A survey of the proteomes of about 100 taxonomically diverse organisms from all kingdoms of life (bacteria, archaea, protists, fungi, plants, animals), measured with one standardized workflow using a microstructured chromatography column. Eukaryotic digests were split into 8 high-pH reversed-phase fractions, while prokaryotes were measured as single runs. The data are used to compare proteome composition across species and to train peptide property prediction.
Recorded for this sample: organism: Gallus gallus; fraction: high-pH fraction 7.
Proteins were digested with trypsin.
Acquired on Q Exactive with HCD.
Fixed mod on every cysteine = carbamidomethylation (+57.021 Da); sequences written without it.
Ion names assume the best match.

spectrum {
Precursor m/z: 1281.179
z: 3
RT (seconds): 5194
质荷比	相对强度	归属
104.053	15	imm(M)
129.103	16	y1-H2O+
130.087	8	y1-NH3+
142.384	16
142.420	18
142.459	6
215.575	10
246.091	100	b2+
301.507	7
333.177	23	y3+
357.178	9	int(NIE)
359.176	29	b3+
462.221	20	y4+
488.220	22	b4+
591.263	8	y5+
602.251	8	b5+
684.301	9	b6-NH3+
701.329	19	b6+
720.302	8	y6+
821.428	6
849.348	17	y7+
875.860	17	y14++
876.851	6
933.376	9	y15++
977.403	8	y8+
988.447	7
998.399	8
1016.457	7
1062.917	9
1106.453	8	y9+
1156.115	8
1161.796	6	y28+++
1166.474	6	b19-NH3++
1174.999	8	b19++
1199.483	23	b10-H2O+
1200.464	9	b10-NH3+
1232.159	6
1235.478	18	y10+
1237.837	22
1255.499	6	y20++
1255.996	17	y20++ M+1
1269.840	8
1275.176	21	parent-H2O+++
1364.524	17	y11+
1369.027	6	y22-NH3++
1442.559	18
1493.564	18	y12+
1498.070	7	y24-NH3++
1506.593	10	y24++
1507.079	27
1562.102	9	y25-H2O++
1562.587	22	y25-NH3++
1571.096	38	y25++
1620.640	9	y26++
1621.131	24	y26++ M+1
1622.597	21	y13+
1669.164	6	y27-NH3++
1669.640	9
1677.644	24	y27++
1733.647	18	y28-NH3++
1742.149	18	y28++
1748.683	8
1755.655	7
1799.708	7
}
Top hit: MNIENVEEEEDKEEEEDKEEEEEQEEEEGEK (0.99)
Share of listed intensity explained: 77%; From protein: NOP14 nucleolar protein (NOP14, A0A8V0Z2J9); Protein positions: 342-372; Organism: Gallus gallus; Order not shown by the fragments: M1-N2, E8-D11, K12-E16, G29-K31